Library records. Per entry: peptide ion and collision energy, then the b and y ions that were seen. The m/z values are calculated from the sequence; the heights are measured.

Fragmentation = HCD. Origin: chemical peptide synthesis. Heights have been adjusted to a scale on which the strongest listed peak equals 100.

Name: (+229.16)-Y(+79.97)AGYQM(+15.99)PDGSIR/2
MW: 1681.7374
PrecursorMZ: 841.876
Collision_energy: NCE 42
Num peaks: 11
175.119 34 y1
288.203 6 y2
375.235 4 y3
432.257 100 y4
473.200 25 b1
544.237 10 b2
547.283 1 y5
601.258 20 b3
644.336 14 y6
764.322 22 b4
892.380 19 b5

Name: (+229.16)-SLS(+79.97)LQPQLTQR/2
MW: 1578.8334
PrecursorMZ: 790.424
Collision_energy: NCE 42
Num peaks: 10
175.119 75 y1
303.178 14 y2
317.202 100 b1
404.225 15 y3
430.286 39 b2
517.309 46 y4
742.421 90 y6
838.427 9 b5
870.479 17 y7
983.563 27 y8

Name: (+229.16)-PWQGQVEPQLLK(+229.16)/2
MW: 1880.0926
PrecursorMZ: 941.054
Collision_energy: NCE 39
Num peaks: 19
327.223 4 b1
376.276 100 y1
489.360 45 y2
513.302 37 b2
602.444 24 y3
641.361 40 b3
698.382 20 b4
730.502 5 y4
826.441 52 b5
925.509 29 b6
956.598 13 y6
1054.552 48 b7
1151.605 1 b8
1183.725 2 y8
1240.746 9 y9
1279.663 6 b9
1368.805 2 y10
1392.747 3 b10
1505.831 2 b11

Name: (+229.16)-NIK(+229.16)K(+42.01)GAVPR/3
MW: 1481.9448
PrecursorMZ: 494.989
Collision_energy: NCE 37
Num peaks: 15
175.119 36 y1
272.172 19 y2
344.213 18 b1
371.240 4 y3
407.781 12 b3^2
442.277 6 y4
457.297 9 b2
492.834 19 b4^2
499.299 23 y5
513.835 25 y7^2
521.345 35 b5^2
556.863 100 b6^2
570.377 17 y8^2
606.397 65 b7^2
669.404 13 y6

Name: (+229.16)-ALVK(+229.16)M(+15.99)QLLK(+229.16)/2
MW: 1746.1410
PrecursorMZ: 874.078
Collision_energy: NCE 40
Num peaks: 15
301.207 78 b1
376.276 100 y1
414.291 100 b2
435.812 8 b4^2
489.360 47 y2
513.360 68 b3
573.359 6 b6^2
602.444 30 y3
730.502 25 y4
870.618 73 b4
877.538 3 y5
1017.653 4 b5
1145.712 4 b6
1258.796 3 b7
1371.880 5 b8

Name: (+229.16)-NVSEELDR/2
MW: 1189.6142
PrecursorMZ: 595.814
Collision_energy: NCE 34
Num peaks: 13
175.119 100 y1
290.146 3 y2
344.213 16 b1
403.230 19 y3
443.282 12 b2
530.314 3 b3
532.273 13 y4
659.356 27 b4
748.347 15 y6
788.399 42 b5
847.416 12 y7
901.483 15 b6
1016.510 76 b7

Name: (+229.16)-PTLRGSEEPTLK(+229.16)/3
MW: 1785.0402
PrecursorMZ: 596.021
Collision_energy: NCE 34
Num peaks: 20
344.234 34 y4^2
349.232 20 b4^2
376.276 56 y1
377.742 4 b5^2
421.258 5 b6^2
428.271 8 b2
485.780 41 b7^2
489.360 33 y2
541.355 8 b3
550.301 100 b8^2
598.827 7 b9^2
623.354 2 y9^2
649.351 9 b10^2
679.896 1 y10^2
687.460 94 y4
705.893 8 b11^2
730.420 4 y11^2
970.552 2 b7
1089.599 4 y8
1099.594 7 b8

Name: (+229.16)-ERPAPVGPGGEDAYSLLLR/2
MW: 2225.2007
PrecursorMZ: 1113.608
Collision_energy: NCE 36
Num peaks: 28
175.119 79 y1
288.203 8 y2
359.213 18 b1
401.287 8 y3
514.371 8 y4
515.314 39 b2
601.403 4 y5
683.404 11 b4
696.359 35 b12^2
731.878 21 b13^2
764.466 8 y6
813.410 22 b14^2
835.504 100 y7
856.926 43 b15^2
879.525 11 b6
913.468 36 b16^2
934.505 19 y18^2
936.546 7 b7
950.531 14 y8
970.010 17 b17^2
1026.552 17 b18^2
1090.621 6 b9
1276.685 10 b11
1290.669 10 y12
1347.690 14 y13
1391.712 56 b12
1543.812 14 y15
1711.901 21 y17

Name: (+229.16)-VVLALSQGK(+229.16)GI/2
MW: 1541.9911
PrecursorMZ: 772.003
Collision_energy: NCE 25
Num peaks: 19
329.239 51 b1
428.307 44 b2
541.391 41 b3
546.381 8 y3
603.403 27 y4
607.887 2 y10^2
612.428 37 b4
677.945 100 b9^2
706.456 28 b10^2
725.512 45 b5
731.461 17 y5
812.544 16 b6
818.493 42 y6
931.577 21 y7
940.603 8 b7
997.624 3 b8
1002.615 21 y8
1115.699 17 y9
1214.767 17 y10